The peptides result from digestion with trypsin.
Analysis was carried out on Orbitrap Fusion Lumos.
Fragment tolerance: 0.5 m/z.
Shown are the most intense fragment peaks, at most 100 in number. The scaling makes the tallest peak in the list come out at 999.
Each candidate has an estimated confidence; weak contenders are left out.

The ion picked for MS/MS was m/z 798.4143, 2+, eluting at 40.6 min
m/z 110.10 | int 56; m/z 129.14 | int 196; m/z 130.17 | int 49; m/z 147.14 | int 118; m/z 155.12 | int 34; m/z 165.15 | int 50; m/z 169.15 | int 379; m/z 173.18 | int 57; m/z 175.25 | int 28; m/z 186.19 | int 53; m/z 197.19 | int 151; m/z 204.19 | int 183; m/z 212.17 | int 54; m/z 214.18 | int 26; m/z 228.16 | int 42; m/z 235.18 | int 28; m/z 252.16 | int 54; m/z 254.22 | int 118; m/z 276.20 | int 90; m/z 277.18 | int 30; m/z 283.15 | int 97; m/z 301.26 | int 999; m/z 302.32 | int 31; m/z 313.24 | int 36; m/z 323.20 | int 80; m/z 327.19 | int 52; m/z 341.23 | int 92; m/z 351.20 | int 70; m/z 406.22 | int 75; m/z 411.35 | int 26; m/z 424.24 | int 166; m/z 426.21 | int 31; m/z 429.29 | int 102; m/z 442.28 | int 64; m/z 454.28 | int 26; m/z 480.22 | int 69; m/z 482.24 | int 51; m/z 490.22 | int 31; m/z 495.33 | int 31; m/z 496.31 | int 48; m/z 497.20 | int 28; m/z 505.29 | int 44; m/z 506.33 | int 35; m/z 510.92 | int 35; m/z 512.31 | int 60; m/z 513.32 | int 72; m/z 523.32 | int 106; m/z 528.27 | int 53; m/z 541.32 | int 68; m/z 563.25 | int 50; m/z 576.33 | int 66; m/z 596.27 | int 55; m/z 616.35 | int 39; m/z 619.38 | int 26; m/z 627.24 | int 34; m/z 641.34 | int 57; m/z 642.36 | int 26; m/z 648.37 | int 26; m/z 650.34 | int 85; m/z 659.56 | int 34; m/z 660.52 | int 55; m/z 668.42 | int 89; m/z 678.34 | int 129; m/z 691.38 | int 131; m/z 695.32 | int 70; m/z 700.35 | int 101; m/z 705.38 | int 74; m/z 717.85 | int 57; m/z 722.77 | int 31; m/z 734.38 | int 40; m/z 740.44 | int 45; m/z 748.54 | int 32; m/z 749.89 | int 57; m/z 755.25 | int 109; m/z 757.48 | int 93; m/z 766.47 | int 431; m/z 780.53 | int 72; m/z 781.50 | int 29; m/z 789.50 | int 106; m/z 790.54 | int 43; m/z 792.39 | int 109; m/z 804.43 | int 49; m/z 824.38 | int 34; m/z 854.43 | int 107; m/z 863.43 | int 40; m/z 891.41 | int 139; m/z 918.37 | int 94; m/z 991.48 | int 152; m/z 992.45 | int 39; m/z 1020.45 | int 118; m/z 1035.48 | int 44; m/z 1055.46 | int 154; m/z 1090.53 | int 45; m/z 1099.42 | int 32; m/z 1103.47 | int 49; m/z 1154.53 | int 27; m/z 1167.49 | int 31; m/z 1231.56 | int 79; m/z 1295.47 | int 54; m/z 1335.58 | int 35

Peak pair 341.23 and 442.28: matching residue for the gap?
Here the gap is 101.05, a match for threonine (T) with its residue mass of 101.05.

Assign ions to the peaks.
  110.10 imm(H)
  129.14 y1-H2O
  147.14 y1
  169.15 a2
  186.19 y2-H2O
  197.19 b2
  204.19 y2
  254.22 b3
  283.15 y3-H2O
  301.26 y3
  313.24 a4
  323.20 b4-H2O
  341.23 b4
  411.35 y4-H2O
  424.24 b5-H2O
  429.29 y4
  442.28 b5
  513.32 a6
  523.32 b6-H2O
  541.32 b6
  576.33 y5
  650.34 a7
  678.34 b7
  691.38 y13-H2O^2
  700.35 y13^2
  705.38 y6
  789.50 p-H2O^2
  792.39 b8
  804.43 y7
  891.41 b9
  918.37 y8
  1020.45 b10
  1055.46 y9
  1154.53 y10
  1167.49 b11

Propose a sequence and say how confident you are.
#1 PVGSTVHNVEM[Oxidation]KPGK [0.99]

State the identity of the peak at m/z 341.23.
The peak at m/z 341.23 is b4: the first 4 residues (PVGS), charge 1+.